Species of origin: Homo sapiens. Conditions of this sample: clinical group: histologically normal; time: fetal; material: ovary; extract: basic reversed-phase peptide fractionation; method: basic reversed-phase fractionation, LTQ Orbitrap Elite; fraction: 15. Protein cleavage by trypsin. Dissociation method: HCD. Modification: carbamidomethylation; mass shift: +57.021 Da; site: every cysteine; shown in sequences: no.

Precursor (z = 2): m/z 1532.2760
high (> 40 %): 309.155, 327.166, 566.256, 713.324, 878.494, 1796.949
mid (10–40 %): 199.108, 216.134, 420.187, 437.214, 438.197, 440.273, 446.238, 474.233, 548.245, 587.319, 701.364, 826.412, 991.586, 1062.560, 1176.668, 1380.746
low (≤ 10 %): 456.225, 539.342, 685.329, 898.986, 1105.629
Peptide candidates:
* [Gln->pyro-Glu]-QQPTQFINPETPGYVGFANLPNQVHRK (0.99)
Mods: cyclisation to pyroglutamate on the N-terminus
Chemical formula: C139H207N39O40
Calculated mass: 3062.5363 Da
Precursor mass error: +0.4 ppm
Backbone bonds with an ion: 13 of 26
Source protein: Septin-2 (SEPTIN2, Q15019)
Position in protein: 4-30
Protein's organism: Homo sapiens
Measured neutral mass: 3062.537 Da
Peak assignments: int(PT) = 199.108 | a3 = 309.155 | int(QPT) = 327.166 | b4-H2O = 420.187 | b4 = 438.197 | y3 = 440.273 | int(FANL) = 446.238 | int(PTQF) = 474.233 | y4 = 539.342 | b5-H2O = 548.245 | b5 = 566.256 | int(PTQFI) = 587.319 | a6 = 685.329 | int(PTQFIN) = 701.364 | b6 = 713.324 | b7 = 826.412 | y7 = 878.494 | y16²⁺ = 898.986 | y8 = 991.586 | y19²⁺ = 1062.560 | y9 = 1105.629 | y10 = 1176.668 | y12 = 1380.746 | y16 = 1796.949